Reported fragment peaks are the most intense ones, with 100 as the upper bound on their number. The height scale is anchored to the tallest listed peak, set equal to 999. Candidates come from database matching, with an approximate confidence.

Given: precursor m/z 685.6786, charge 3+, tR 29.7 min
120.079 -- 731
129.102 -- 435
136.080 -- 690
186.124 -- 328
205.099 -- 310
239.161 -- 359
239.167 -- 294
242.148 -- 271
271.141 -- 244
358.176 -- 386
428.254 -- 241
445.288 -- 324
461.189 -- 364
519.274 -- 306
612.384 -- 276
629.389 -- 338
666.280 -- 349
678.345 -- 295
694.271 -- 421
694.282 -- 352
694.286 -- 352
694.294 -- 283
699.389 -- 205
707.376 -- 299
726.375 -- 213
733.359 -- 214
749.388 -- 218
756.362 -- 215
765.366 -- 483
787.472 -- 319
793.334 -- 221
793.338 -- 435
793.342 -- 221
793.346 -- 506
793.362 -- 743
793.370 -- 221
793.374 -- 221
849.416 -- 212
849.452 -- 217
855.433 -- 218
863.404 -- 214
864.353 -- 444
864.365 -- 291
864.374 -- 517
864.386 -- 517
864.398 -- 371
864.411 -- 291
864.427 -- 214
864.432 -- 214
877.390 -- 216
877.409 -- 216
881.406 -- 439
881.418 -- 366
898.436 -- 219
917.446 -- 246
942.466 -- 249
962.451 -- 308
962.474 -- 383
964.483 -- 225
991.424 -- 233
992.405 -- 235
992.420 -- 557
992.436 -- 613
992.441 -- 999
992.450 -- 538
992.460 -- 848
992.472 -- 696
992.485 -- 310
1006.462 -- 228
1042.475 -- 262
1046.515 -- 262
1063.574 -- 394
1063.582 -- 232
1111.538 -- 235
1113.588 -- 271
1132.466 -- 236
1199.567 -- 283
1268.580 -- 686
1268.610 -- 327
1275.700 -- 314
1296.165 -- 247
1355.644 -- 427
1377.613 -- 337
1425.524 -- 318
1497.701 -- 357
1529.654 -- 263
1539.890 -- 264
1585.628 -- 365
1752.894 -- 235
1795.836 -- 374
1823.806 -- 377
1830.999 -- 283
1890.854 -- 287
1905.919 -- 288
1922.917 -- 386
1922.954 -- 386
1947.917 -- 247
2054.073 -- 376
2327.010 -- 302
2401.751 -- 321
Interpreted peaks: 992.441 = b9, 120.079 = imm. F, 1268.580 = b11, 864.386 = b8, 793.346 = b7, 765.366 = a7, 1922.954 = y18-NH3, 962.474 = b18^2, 1795.836 = b17, 1497.701 = b14, 694.282 = b6, 666.280 = a6, 629.389 = y6, 186.124 = y3-NH3^2, 445.288 = y4, 787.472 = y8, 1905.919 = b18-H2O, 612.384 = y6-NH3, 242.148 = y2-H2O, 428.254 = y4-NH3, 1063.582 = y10, 898.436 = b17^2, 699.389 = y7-NH3
Proposed sequence: DSGRDYVAQFEASALGKQL 99%
Monoisotopic mass: 2054.0069 Da
Explained intensity: 27%
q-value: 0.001
Protein: Apolipoprotein A-I (APOA1, P15497)
Measured neutral mass: 2054.014 Da

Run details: organism=Homo sapiens. Recorded for this sample: run type: fraction series; strain: IHW09004; material: HLA-homozygous B lymphoblastoid cells; medium: RPMI with 15% fetal bovine serum and sodium pyruvate; extract: HLA-DQ-bound peptides (SPVL3 antibody affinity eluate); fraction: RP-HPLC fraction 24. A protease was not used on the sample before the peptides were measured. Spectra were acquired on TripleTOF 5600.